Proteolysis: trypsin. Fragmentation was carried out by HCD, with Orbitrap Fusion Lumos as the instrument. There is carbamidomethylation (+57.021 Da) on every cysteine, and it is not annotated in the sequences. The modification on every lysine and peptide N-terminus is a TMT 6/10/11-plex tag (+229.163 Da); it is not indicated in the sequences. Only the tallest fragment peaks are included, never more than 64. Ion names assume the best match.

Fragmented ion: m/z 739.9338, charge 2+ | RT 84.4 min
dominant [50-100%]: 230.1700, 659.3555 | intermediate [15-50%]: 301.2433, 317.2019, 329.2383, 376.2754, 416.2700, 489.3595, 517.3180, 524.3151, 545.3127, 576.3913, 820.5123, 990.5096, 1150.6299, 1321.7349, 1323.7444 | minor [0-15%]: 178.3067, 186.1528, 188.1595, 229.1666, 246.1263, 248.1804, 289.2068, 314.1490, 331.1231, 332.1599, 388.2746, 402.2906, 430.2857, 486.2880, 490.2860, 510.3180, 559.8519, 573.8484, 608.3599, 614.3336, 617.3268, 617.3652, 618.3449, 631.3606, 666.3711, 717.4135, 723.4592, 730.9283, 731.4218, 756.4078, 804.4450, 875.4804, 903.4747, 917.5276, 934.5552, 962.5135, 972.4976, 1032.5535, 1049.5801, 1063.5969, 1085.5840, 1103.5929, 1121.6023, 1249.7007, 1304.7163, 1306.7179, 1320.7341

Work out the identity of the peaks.
| m/z | ion |
|---|---|
| 376.2754 | y1 +K |
| 489.3595 | y2 +I |
| 576.3913 | y3 +S |
| 723.4592 | y4 +F |
| 820.5123 | y5 +P |
| 934.5552 | y6 +N |
| 1063.5969 | y7 +E |
| 1150.6299 | y8 +S |
| 329.2383 | b1 +V |
| 416.2700 | b2 +S |
| 545.3127 | b3 +E |
| 659.3555 | b4 +N |
| 756.4078 | b5 +P |
| 903.4747 | b6 +F |
| 990.5096 | b7 +S |
| 1103.5929 | b8 +I |
| 917.5276 | y6-NH3 |
| 972.4976 | b7-H2O |
| 1085.5840 | b8-H2O |
| 301.2433 | a1 |
| 388.2746 | a2 |
| 517.3180 | a3 |
| 631.3606 | a4 |
| 875.4804 | a6 |
| 962.5135 | a7 |
| 730.9283 | precursor-H2O 2+ |
| 731.4218 | precursor-NH3 2+ |
| 314.1490 | internal PFS-H2O |
| 331.1231 | internal SEN |
| 332.1599 | internal PFS |
| 230.1700 | tag ion |

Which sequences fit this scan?
VSENPFSIK
Match confidence: high
Alternative assignments: none

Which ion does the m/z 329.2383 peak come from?
The ion b1 accounts for m/z 329.2383: the first residue (V), charge 1+.

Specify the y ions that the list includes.
y1, y2, y3, y4, y5, y6, y7 and y8.